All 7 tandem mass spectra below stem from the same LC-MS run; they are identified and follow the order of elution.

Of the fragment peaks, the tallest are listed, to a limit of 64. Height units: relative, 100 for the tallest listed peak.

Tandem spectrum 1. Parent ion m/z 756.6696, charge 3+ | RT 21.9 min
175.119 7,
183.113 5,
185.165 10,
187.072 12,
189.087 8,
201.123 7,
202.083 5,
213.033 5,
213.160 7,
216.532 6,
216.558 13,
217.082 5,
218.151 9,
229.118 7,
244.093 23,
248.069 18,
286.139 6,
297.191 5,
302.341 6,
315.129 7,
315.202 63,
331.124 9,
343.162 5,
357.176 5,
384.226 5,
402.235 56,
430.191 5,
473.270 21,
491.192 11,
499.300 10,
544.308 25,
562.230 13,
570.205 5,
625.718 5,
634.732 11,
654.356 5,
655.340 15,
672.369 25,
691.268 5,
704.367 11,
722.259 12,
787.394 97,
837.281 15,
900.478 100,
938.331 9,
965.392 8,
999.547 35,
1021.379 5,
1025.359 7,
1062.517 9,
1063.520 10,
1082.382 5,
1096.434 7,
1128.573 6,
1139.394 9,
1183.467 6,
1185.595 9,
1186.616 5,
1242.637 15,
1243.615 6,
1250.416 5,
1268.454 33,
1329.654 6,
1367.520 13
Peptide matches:
1. SC[+57.0215]KDAC[+57.0215]DTSGGEVIDQAASPAK via the M+1 peak, probability 99%
Stretches of unproven order: S1-C2, K3-D4, A21-K22
Identified fragments:
175.119 7 (?),
183.113 5 (?),
185.165 10 (int VI-CO),
187.072 12 (int DA),
189.087 8 (int TS),
201.123 7 (y2-NH3),
202.083 5 (int SGG),
213.033 5 (?),
213.160 7 (int VI),
216.532 6 (?),
216.558 13 (?),
217.082 5 (int DT),
218.151 9 (y2),
229.118 7 (int EV),
244.093 23 (int DQ),
248.069 18 (b2),
286.139 6 (int GEV),
297.191 5 (y3-H2O),
302.341 6 (?),
315.129 7 (int DQA),
315.202 63 (y3),
331.124 9 (int SGGE),
343.162 5 (int GGEV),
357.176 5 (int IDQ),
384.226 5 (y4-H2O),
402.235 56 (y4),
430.191 5 (?),
473.270 21 (y5),
491.192 11 (b4),
499.300 10 (?),
544.308 25 (y6),
562.230 13 (b5),
570.205 5 (b11++),
625.718 5 (b12-H2O++),
634.732 11 (b12++),
654.356 5 (y7-H2O),
655.340 15 (y7-NH3),
672.369 25 (y7),
691.268 5 (?),
704.367 11 (?),
722.259 12 (b6),
787.394 97 (y8),
837.281 15 (b7),
900.478 100 (y9),
938.331 9 (b8),
965.392 8 (?),
999.547 35 (y10),
1021.379 5 (?),
1025.359 7 (b9),
1062.517 9 (?),
1063.520 10 (?),
1082.382 5 (b10),
1096.434 7 (?),
1128.573 6 (y11),
1139.394 9 (b11),
1183.467 6 (?),
1185.595 9 (y12),
1186.616 5 (?),
1242.637 15 (y13),
1243.615 6 (?),
1250.416 5 (?),
1268.454 33 (b12),
1329.654 6 (y14),
1367.520 13 (b13)

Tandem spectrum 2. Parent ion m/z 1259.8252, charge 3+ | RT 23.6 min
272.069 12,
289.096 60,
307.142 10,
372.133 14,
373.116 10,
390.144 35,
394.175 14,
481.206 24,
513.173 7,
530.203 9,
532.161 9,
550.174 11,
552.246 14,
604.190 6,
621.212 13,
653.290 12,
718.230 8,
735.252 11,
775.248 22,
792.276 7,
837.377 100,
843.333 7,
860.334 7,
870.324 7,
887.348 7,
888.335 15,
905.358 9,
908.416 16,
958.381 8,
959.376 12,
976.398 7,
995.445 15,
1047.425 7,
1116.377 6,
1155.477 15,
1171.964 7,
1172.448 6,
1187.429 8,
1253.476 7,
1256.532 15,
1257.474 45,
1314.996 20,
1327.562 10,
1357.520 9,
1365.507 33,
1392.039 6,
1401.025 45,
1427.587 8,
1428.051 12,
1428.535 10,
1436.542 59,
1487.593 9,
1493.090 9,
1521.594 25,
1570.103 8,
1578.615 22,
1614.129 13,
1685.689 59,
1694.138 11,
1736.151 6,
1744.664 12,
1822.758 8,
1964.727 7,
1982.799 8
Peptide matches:
1. C[+57.0215]QTC[+57.0215]ANGLAATDGNC[+57.0215]AEC[+57.0215]HPTC[+57.0215]ATC[+57.0215]SAPSTASSC[+57.0215]K via the M+1 peak, probability 99%
Stretches of unproven order: C1-Q2, G13-N14, C15-E17, P20-T21, P28-S29, C34-K35
Identified fragments:
272.069 12 (b2-NH3),
289.096 60 (b2),
307.142 10 (y2),
372.133 14 (b3-H2O),
373.116 10 (b3-NH3),
390.144 35 (b3),
394.175 14 (y3),
481.206 24 (y4),
513.173 7 (?),
530.203 9 (?),
532.161 9 (b4-H2O),
550.174 11 (b4),
552.246 14 (y5),
604.190 6 (b5-NH3),
621.212 13 (b5),
653.290 12 (y6),
718.230 8 (b6-NH3),
735.252 11 (b6),
775.248 22 (b7-NH3),
792.276 7 (b7),
837.377 100 (y8),
843.333 7 (?),
860.334 7 (?),
870.324 7 (?),
887.348 7 (b8-H2O),
888.335 15 (b8-NH3),
905.358 9 (b8),
908.416 16 (y9),
958.381 8 (b9-H2O),
959.376 12 (b9-NH3),
976.398 7 (b9),
995.445 15 (y10),
1047.425 7 (b10),
1116.377 6 (?),
1155.477 15 (y11),
1171.964 7 (y21++),
1172.448 6 (?),
1187.429 8 (?),
1253.476 7 (parent-H2O+++),
1256.532 15 (y12),
1257.474 45 (y23++),
1314.996 20 (y24++),
1327.562 10 (y13),
1357.520 9 (?),
1365.507 33 (y25++),
1392.039 6 (y26-H2O++),
1401.025 45 (y26++),
1427.587 8 (?),
1428.051 12 (y27-NH3++),
1428.535 10 (?),
1436.542 59 (y27++),
1487.593 9 (y14),
1493.090 9 (y28++),
1521.594 25 (y29++),
1570.103 8 (y30-NH3++),
1578.615 22 (y30++),
1614.129 13 (y31++),
1685.689 59 (y16),
1694.138 11 (?),
1736.151 6 (y33-NH3++),
1744.664 12 (y33++),
1822.758 8 (y17),
1964.727 7 (?),
1982.799 8 (y18)

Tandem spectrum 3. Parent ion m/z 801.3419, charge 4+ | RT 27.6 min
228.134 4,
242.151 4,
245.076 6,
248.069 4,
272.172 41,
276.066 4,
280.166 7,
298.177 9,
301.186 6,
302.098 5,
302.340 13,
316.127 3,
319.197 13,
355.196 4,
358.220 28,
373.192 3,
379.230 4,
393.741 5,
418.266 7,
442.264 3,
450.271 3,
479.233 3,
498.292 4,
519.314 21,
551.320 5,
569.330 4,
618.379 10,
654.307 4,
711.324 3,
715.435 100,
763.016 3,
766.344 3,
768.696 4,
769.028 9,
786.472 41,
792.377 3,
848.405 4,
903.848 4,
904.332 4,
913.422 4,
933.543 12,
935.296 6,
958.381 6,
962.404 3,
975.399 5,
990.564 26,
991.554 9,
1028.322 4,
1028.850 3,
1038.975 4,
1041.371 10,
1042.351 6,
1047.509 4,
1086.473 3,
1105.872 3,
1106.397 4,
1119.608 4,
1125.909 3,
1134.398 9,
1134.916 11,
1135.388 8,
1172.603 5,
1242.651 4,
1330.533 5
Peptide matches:
1. IVC[+57.0215]SGHGSC[+57.0215]KEDGSGC[+57.0215]DC[+57.0215]DEGFAPVTVTAK via the M+2 peak, probability 99%
Stretches of unproven order: I1-C3, S4-H6, S8-C9, E11-D12, G13-D17, C18-D19, T28-K30
Identified fragments:
228.134 4 (?),
242.151 4 (?),
245.076 6 (int ED),
248.069 4 (int C[+57.0215]S),
272.172 41 (?),
276.066 4 (int C[+57.0215]D),
280.166 7 (int PVT-H2O),
298.177 9 (int PVT),
301.186 6 (y3-H2O),
302.098 5 (int EDG),
302.340 13 (?),
316.127 3 (?),
319.197 13 (y3),
355.196 4 (?),
358.220 28 (y7++),
373.192 3 (b3),
379.230 4 (?),
393.741 5 (y8++),
418.266 7 (y4),
442.264 3 (?),
450.271 3 (?),
479.233 3 (?),
498.292 4 (int PVTVT),
519.314 21 (y5),
551.320 5 (?),
569.330 4 (int PVTVTA),
618.379 10 (y6),
654.307 4 (b6),
711.324 3 (b7),
715.435 100 (y7),
763.016 3 (?),
766.344 3 (?),
768.696 4 (?),
769.028 9 (?),
786.472 41 (y8),
792.377 3 (?),
848.405 4 (?),
903.848 4 (b17++),
904.332 4 (?),
913.422 4 (?),
933.543 12 (y9),
935.296 6 (?),
958.381 6 (b9),
962.404 3 (?),
975.399 5 (?),
990.564 26 (y10),
991.554 9 (?),
1028.322 4 (?),
1028.850 3 (?),
1038.975 4 (?),
1041.371 10 (b19++),
1042.351 6 (?),
1047.509 4 (?),
1086.473 3 (b10),
1105.872 3 (?),
1106.397 4 (?),
1119.608 4 (y11),
1125.909 3 (b21-NH3++),
1134.398 9 (b21++),
1134.916 11 (?),
1135.388 8 (?),
1172.603 5 (?),
1242.651 4 (?),
1330.533 5 (b12)

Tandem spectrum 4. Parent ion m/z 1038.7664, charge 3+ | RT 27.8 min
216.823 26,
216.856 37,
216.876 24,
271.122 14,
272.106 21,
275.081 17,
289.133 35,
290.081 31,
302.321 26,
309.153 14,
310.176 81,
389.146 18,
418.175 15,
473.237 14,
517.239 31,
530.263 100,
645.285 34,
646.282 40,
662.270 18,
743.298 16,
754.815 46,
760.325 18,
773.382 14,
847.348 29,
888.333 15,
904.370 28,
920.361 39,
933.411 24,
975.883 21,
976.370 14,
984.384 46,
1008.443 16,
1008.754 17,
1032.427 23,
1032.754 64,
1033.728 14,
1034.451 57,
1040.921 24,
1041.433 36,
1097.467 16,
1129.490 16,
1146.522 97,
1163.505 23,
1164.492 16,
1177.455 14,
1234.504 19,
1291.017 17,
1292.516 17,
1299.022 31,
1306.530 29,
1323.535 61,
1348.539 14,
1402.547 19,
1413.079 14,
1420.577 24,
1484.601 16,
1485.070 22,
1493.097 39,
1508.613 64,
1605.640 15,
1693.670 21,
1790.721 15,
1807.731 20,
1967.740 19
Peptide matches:
1. KC[+57.0215]EVENC[+57.0215]LLC[+57.0215]NGQGQC[+57.0215]ETC[+57.0215]KDGYYK via the M+1 peak, probability 99%
Stretches of unproven order: G12-Q13, G14-Q15, Y24-K25
Identified fragments:
216.823 26 (?),
216.856 37 (?),
216.876 24 (?),
271.122 14 (b2-H2O),
272.106 21 (b2-NH3),
275.081 17 (int NC[+57.0215]),
289.133 35 (b2),
290.081 31 (int C[+57.0215]E),
302.321 26 (?),
309.153 14 (?),
310.176 81 (y2),
389.146 18 (int C[+57.0215]EV),
418.175 15 (b3),
473.237 14 (y3),
517.239 31 (b4),
530.263 100 (y4),
645.285 34 (y5),
646.282 40 (b5),
662.270 18 (y10++),
743.298 16 (b6-NH3),
754.815 46 (y12++),
760.325 18 (b6),
773.382 14 (y6),
847.348 29 (y14++),
888.333 15 (?),
904.370 28 (y15++),
920.361 39 (b7),
933.411 24 (y7),
975.883 21 (b16++),
976.370 14 (?),
984.384 46 (y16++),
1008.443 16 (?),
1008.754 17 (?),
1032.427 23 (parent-H2O+++),
1032.754 64 (parent-NH3+++),
1033.728 14 (?),
1034.451 57 (y8),
1040.921 24 (y17++),
1041.433 36 (?),
1097.467 16 (y18++),
1129.490 16 (b9-NH3),
1146.522 97 (b9),
1163.505 23 (y9),
1164.492 16 (?),
1177.455 14 (?),
1234.504 19 (y20++),
1291.017 17 (?),
1292.516 17 (b21++),
1299.022 31 (y21++),
1306.530 29 (?),
1323.535 61 (y10),
1348.539 14 (y22++),
1402.547 19 (b23++),
1413.079 14 (y23++),
1420.577 24 (b11),
1484.601 16 (y24-NH3++),
1485.070 22 (?),
1493.097 39 (y24++),
1508.613 64 (y12),
1605.640 15 (?),
1693.670 21 (y14),
1790.721 15 (y15-NH3),
1807.731 20 (y15),
1967.740 19 (y16)

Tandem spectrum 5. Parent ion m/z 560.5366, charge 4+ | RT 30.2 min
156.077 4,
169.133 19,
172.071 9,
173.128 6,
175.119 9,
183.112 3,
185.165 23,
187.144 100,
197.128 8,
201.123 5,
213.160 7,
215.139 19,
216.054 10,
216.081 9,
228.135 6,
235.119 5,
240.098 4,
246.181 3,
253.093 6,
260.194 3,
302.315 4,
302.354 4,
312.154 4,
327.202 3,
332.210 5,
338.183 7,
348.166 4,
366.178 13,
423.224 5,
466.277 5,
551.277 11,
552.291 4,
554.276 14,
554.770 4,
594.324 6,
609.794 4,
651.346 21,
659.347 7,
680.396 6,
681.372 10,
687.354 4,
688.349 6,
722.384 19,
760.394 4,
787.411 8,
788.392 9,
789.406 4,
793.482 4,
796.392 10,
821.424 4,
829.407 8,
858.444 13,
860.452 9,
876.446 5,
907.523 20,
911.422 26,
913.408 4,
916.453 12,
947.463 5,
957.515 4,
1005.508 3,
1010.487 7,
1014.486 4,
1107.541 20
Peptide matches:
1. TLLDHPPVEQPVDDSQKYR via the M+2 peak, probability 99%
Stretches of unproven order: T1-L2, L3-H5, P6-Q10, S15-Q16
Identified fragments:
156.077 4 (?),
169.133 19 (?),
172.071 9 (?),
173.128 6 (?),
175.119 9 (y1),
183.112 3 (?),
185.165 23 (?),
187.144 100 (a2),
197.128 8 (b2-H2O),
201.123 5 (?),
213.160 7 (?),
215.139 19 (b2),
216.054 10 (?),
216.081 9 (?),
228.135 6 (?),
235.119 5 (int HP),
240.098 4 (?),
246.181 3 (?),
253.093 6 (int DH),
260.194 3 (?),
302.315 4 (?),
302.354 4 (?),
312.154 4 (int PVD),
327.202 3 (?),
332.210 5 (?),
338.183 7 (y2),
348.166 4 (?),
366.178 13 (int LDH),
423.224 5 (int PPVE),
466.277 5 (y3),
551.277 11 (?),
552.291 4 (?),
554.276 14 (y9++),
554.770 4 (?),
594.324 6 (?),
609.794 4 (y10-NH3++),
651.346 21 (?),
659.347 7 (b6-H2O),
680.396 6 (?),
681.372 10 (y5),
687.354 4 (?),
688.349 6 (b18+++),
722.384 19 (?),
760.394 4 (?),
787.411 8 (?),
788.392 9 (?),
789.406 4 (?),
793.482 4 (?),
796.392 10 (y6),
821.424 4 (?),
829.407 8 (y14++),
858.444 13 (?),
860.452 9 (?),
876.446 5 (?),
907.523 20 (?),
911.422 26 (y7),
913.408 4 (?),
916.453 12 (?),
947.463 5 (?),
957.515 4 (?),
1005.508 3 (?),
1010.487 7 (y8),
1014.486 4 (?),
1107.541 20 (y9)

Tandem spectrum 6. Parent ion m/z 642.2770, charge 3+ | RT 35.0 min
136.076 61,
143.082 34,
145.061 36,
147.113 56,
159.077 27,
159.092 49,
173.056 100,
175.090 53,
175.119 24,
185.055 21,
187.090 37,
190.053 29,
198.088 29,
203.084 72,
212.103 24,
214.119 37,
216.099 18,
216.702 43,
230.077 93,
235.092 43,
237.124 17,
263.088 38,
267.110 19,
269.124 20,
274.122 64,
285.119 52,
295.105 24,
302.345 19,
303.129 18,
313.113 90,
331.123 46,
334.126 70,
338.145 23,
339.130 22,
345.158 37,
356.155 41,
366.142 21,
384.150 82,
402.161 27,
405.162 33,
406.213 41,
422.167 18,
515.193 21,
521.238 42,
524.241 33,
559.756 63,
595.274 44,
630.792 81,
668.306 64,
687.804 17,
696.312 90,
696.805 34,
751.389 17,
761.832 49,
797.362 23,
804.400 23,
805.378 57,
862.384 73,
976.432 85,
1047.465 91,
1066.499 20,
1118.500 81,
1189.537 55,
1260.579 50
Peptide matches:
1. DGGTAMMAAAANGHFDC[+57.0215]VK via the M+1 peak, probability 99%
Stretches of unproven order: D1-G2, G13-H14, C17-V18
Identified fragments:
136.076 61 (?),
143.082 34 (int AA),
145.061 36 (a2),
147.113 56 (y1),
159.077 27 (int GT),
159.092 49 (?),
173.056 100 (b2),
175.090 53 (int AM-CO),
175.119 24 (?),
185.055 21 (?),
187.090 37 (?),
190.053 29 (?),
198.088 29 (int GGT-H2O),
203.084 72 (int AM),
212.103 24 (?),
214.119 37 (int AAA),
216.099 18 (int GGT),
216.702 43 (?),
230.077 93 (b3),
235.092 43 (int MM-CO),
237.124 17 (?),
263.088 38 (int MM),
267.110 19 (?),
269.124 20 (?),
274.122 64 (int MAA),
285.119 52 (?),
295.105 24 (?),
302.345 19 (?),
303.129 18 (a4),
313.113 90 (b4-H2O),
331.123 46 (b4),
334.126 70 (int AMM),
338.145 23 (?),
339.130 22 (?),
345.158 37 (int MAAA),
356.155 41 (?),
366.142 21 (?),
384.150 82 (b5-H2O),
402.161 27 (b5),
405.162 33 (int AMMA),
406.213 41 (y3),
422.167 18 (?),
515.193 21 (b6-H2O),
521.238 42 (y4),
524.241 33 (y9++),
559.756 63 (y10++),
595.274 44 (y11++),
630.792 81 (y12++),
668.306 64 (y5),
687.804 17 (y13-NH3++),
696.312 90 (y13++),
696.805 34 (?),
751.389 17 (?),
761.832 49 (y14++),
797.362 23 (?),
804.400 23 (?),
805.378 57 (?),
862.384 73 (y7),
976.432 85 (y8),
1047.465 91 (y9),
1066.499 20 (?),
1118.500 81 (y10),
1189.537 55 (y11),
1260.579 50 (y12)

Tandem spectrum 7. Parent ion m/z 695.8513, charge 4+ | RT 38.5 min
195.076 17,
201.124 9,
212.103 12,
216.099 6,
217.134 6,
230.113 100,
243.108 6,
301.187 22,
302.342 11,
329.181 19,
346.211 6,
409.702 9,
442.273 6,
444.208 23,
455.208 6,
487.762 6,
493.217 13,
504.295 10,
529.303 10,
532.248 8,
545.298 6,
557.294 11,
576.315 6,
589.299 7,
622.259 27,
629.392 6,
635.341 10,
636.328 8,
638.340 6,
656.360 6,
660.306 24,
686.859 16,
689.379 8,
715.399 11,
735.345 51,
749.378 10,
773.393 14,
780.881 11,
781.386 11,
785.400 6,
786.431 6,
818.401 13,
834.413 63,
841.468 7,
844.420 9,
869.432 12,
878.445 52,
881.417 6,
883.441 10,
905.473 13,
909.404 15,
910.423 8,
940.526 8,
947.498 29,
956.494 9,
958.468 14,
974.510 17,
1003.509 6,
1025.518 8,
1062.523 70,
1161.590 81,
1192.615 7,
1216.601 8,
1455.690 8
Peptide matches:
1. RSIFMNC[+57.0215]LPATRGEEQTASVIDGPK via the M+3 peak, probability 90%
Stretches of unproven order: R1-F4, P9-T17, S19-V20, I21-D22, G23-K25
Identified fragments:
195.076 17 (?),
201.124 9 (?),
212.103 12 (?),
216.099 6 (?),
217.134 6 (?),
230.113 100 (?),
243.108 6 (?),
301.187 22 (y3),
302.342 11 (?),
329.181 19 (?),
346.211 6 (?),
409.702 9 (?),
442.273 6 (?),
444.208 23 (?),
455.208 6 (b7++),
487.762 6 (?),
493.217 13 (?),
504.295 10 (b4),
529.303 10 (y5),
532.248 8 (?),
545.298 6 (?),
557.294 11 (?),
576.315 6 (?),
589.299 7 (?),
622.259 27 (?),
629.392 6 (?),
635.341 10 (b5),
636.328 8 (?),
638.340 6 (?),
656.360 6 (?),
660.306 24 (?),
686.859 16 (?),
689.379 8 (?),
715.399 11 (y7),
735.345 51 (?),
749.378 10 (b6),
773.393 14 (?),
780.881 11 (?),
781.386 11 (?),
785.400 6 (y15-H2O++),
786.431 6 (y8),
818.401 13 (?),
834.413 63 (?),
841.468 7 (?),
844.420 9 (?),
869.432 12 (y17-H2O++),
878.445 52 (y17++),
881.417 6 (a7),
883.441 10 (?),
905.473 13 (?),
909.404 15 (b7),
910.423 8 (?),
940.526 8 (?),
947.498 29 (?),
956.494 9 (?),
958.468 14 (?),
974.510 17 (?),
1003.509 6 (?),
1025.518 8 (?),
1062.523 70 (?),
1161.590 81 (?),
1192.615 7 (?),
1216.601 8 (?),
1455.690 8 (?)

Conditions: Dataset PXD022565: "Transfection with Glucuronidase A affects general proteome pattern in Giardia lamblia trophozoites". Source organism: Giardia duodenalis assemblage B. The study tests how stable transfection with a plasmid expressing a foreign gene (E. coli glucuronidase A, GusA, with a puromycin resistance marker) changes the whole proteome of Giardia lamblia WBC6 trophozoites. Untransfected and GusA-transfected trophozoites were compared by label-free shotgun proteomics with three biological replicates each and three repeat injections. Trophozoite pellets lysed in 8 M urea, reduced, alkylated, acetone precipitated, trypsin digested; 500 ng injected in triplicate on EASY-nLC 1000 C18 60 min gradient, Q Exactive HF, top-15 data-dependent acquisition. The sample: strain: WBC6; material: trophozoites; genotype: wild type (untransfected); medium: modified TYI-S-33. The sample was digested using trypsin. Peptides were fragmented with HCD and the spectra were recorded on Q Exactive HF.